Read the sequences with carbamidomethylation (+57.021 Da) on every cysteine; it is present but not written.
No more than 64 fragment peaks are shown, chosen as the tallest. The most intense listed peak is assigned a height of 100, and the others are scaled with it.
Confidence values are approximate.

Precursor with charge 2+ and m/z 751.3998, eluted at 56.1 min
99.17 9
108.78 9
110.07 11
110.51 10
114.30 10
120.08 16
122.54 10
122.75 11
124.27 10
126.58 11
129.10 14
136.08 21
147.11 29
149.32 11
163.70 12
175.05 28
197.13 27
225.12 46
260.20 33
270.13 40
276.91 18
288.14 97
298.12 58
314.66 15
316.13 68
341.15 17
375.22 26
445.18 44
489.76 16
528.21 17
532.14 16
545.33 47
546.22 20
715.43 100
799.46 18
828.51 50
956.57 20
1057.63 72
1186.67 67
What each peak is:
y1 +K	147.11
y2 +L	260.20
y3 +D	375.22
y5 +GL	545.33
y7 +GL	715.43
y8 +I	828.51
y9 +Q	956.57
y10 +T	1057.63
y11 +E	1186.67
b2 +[+42.0106]-CL	316.13
b3 +E	445.18
b4 +T	546.22
y1-H2O	129.10
b2-H2O	298.12
b4-H2O	528.21
a1	175.05
a2	288.14
Candidate: [+42.0106]-CLETQIGLGLDLK 0.85 / something else 0.15
Modifications: acetylation on the N-terminus
Calculated monoisotopic mass: 1500.7858 Da
Precursor mass error: -0.5 ppm
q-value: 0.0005
Precursor neutral mass: 1500.785 Da
Residues whose order the peaks leave open: C1-L2, G7-L8, G9-L10

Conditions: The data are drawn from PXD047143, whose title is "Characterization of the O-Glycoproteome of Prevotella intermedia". The material is from Prevotella intermedia ATCC 25611 = DSM 20706. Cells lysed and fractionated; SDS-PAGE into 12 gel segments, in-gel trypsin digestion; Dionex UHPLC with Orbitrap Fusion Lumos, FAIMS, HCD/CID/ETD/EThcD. The sample: strain: ATCC 25611. Digestion was done with trypsin. Instrument of acquisition: Orbitrap Fusion Lumos.